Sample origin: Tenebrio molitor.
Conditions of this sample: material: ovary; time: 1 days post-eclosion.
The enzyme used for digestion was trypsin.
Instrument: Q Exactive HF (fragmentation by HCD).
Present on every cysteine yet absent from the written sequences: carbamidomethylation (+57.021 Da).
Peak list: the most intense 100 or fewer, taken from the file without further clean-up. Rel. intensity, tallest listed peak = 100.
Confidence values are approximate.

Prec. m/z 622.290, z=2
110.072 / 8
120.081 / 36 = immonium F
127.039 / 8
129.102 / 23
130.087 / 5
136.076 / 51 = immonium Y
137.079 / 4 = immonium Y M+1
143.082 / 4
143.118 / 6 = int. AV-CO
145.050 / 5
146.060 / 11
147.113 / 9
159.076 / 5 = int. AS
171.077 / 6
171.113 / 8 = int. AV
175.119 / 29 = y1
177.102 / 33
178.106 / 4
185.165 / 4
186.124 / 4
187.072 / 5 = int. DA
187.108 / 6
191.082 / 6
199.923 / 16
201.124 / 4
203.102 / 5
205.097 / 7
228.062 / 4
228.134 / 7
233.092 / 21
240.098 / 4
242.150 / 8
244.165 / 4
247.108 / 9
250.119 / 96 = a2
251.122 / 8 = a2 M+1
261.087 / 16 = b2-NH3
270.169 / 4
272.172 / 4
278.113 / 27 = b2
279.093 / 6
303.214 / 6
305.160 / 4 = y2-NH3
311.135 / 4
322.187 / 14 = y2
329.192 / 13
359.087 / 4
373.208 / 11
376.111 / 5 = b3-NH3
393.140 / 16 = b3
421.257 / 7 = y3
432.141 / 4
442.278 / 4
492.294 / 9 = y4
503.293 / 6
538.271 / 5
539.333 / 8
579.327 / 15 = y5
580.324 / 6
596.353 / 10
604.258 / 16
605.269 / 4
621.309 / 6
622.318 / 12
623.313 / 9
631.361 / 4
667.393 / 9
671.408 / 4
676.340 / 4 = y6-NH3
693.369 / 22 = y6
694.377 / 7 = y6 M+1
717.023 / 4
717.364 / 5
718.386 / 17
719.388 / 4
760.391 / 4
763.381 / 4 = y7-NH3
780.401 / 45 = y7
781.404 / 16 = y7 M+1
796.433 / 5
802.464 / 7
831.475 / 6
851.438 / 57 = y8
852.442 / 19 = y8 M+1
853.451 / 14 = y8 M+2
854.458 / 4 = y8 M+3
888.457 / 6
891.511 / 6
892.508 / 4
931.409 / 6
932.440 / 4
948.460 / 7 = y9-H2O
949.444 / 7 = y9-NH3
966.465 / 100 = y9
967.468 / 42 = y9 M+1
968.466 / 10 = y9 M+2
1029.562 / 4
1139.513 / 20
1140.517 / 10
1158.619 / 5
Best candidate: NYDASNSAVFR
Chance of being right: 99%
Bonds covered: 9 of 10
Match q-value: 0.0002
Organism: Tenebrio molitor
Observed mass: 1242.565 Da
Order not shown by the fragments: N1-Y2